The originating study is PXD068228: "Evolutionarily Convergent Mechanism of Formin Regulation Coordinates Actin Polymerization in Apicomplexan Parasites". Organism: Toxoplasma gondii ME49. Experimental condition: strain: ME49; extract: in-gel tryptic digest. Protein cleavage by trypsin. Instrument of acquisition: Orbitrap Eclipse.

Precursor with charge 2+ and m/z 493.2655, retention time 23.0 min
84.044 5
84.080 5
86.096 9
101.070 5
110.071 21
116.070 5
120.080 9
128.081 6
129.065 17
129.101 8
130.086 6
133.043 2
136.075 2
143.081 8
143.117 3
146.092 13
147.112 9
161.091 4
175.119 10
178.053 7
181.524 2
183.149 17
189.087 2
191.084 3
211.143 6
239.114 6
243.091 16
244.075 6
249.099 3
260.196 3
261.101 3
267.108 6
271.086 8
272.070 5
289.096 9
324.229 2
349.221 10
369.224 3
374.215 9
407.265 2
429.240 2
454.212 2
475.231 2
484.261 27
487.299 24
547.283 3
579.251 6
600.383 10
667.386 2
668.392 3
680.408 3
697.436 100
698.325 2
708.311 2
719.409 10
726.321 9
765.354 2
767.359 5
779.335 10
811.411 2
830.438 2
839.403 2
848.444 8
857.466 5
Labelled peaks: y1 175.119, y3 374.215, y4 487.299, y5 600.383, y6 697.436, y6^2+ 349.221, y7 857.466, y7^2+ 429.240, b2 289.096, b7 811.411, y6-17 680.408, b2-18 271.086, b2-17 272.070, a1 101.070, a2 261.101, prec-18^2+ 484.261, internal PI-28 183.149, internal PI 211.143, internal PIL 324.229, immonium Q-17 84.044, immonium L/I 86.096, immonium C(cam) 133.043
Putative peptide: QC[+57.0215]PILAQR
Posterior probability: 0.99
Lower-ranked matches: none
Modifications: carbamidomethylation on C2
Chemical formula: C41H72N14O12S
Monoisotopic mass: 984.5175 Da
Precursor error: -1.1 ppm
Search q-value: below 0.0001
From protein: Inner membrane complex protein IMC2A (IMC2A, S8G6H2)
Position in protein: 818-825